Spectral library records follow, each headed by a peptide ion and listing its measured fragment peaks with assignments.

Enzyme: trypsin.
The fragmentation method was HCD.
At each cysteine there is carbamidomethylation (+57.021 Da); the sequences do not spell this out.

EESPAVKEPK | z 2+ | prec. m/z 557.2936
126.032	24	?
129.102	90	y1-H2O
130.086	11	y1-NH3
136.076	25	?
147.113	23	y1
165.054	8	?
168.065	11	?
169.096	8	internal-PA
175.118	12	?
182.081	17	?
185.164	10	?
195.075	8	?
213.086	11	?
226.155	18	y2-H2O
231.097	30	a2
239.102	9	?
241.082	25	b2-H2O
244.166	100	y2
249.159	7	?
252.064	22	?
259.092	28	b2
268.167	5	internal-PAV
275.076	9	?
293.088	7	?
311.100	6	?
328.114	18	b3-H2O
355.200	19	y3-H2O
375.726	10	y7-H2O²⁺
384.734	56	y7²⁺
401.176	10	?
419.242	10	y8-H2O²⁺
425.167	12	b4-H2O
428.253	66	y8²⁺
428.748	7	?
435.741	9	?
486.261	10	?
496.203	18	b5-H2O
500.241	9	?
501.305	21	y4
507.289	12	?
525.307	26	internal-PAVKE
529.311	41	?
539.284	14	?
548.288	98	precursor-H2O²⁺
591.272	14	?
594.321	9	?
600.374	20	y5
612.336	18	?
613.281	8	b6
643.809	8	?
671.409	18	y6
679.333	19	?
728.858	14	?
768.463	73	y7
769.455	11	?
786.379	13	?
834.392	8	?
837.365	8	?
852.412	33	b8-H2O
853.400	7	b8-NH3
855.494	45	y8
870.424	17	b8
871.416	10	?
984.518	8	?
Confidence in the match: secure